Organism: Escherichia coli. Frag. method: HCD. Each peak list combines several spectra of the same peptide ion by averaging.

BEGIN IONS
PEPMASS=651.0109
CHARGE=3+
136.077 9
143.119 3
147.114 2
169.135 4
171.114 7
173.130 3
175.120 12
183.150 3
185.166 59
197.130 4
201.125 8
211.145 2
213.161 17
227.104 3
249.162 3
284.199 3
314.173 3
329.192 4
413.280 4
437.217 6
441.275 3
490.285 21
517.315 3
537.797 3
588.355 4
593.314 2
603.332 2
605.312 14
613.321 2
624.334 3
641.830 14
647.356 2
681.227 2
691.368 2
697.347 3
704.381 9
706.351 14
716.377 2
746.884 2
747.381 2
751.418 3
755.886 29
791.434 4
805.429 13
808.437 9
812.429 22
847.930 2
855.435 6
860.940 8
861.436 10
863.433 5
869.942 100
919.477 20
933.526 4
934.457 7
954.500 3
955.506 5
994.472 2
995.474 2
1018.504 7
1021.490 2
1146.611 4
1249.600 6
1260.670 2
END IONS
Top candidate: LVDIVEPTEKTVDALMR, carrying a sodium ion in place of a proton (+21.982 Da) at an undetermined site - very strong, 99%
Annotation:
- y1, 175.120
- y4, 490.285
- y5, 605.312
- y6, 704.381
- y7, 805.429
- y8, 933.526
- y11 2+, 641.830
- y12 2+, 706.351
- y13 2+, 755.886
- y14 2+, 812.429
- y15 2+, 869.942
- y16 2+, 919.477
- y16 3+, 613.321
- b2, 213.161
- b4, 441.275
- b10, 1146.611
- b11 2+, 624.334
- y12-H2O 2+, 697.347
- y13-H2O 2+, 746.884
- y15-H2O 2+, 860.940
- y15-NH3 2+, 861.436
- a2, 185.166
- a4, 413.280
- int TV-CO, 173.130
- int TV, 201.125
- int EP, 227.104
- y13-H2O 2+ iso1, 747.381